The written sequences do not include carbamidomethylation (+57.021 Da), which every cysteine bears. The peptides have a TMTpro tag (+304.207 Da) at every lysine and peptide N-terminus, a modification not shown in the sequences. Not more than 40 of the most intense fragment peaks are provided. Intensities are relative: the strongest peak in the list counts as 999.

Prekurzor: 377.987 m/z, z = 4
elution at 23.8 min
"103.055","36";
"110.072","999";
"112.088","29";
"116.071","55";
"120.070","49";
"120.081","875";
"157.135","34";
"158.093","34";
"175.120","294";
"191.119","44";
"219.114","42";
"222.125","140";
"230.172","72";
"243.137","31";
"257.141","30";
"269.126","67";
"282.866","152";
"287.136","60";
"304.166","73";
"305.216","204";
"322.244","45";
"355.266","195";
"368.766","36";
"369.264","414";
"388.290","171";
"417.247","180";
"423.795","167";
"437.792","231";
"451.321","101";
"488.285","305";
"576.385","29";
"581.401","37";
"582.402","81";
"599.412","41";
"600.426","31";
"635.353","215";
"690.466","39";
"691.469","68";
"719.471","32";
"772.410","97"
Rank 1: KHFALER
Match probability: 0.99
Modifications: only the fixed ones | Share of listed intensity explained: 71% | Bond coverage: 6 of 6 | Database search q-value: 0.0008 | Source protein: Insulin receptor (Insr, P15208) | Taxon: Mus musculus | Neutral mass: 1507.919 Da
Interpreted peaks:
110.072,immonium H
120.081,immonium F
369.264,b1^2+
488.285,y4
175.120,y1
437.792,b2^2+
635.353,y5
305.216,tag ion
417.247,y3
772.410,y6
304.166,y2
287.136,y2-NH3
191.119,internal FA-CO
219.114,internal FA
158.093,y1-NH3
243.137,internal LE
112.088,immonium R-NH3

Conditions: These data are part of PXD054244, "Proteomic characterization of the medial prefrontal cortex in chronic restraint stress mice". The material is from Mus musculus. Sample conditions: material: medial prefrontal cortex. Proteolysis: trypsin. Measurements were performed with Orbitrap Fusion Lumos as the instrument.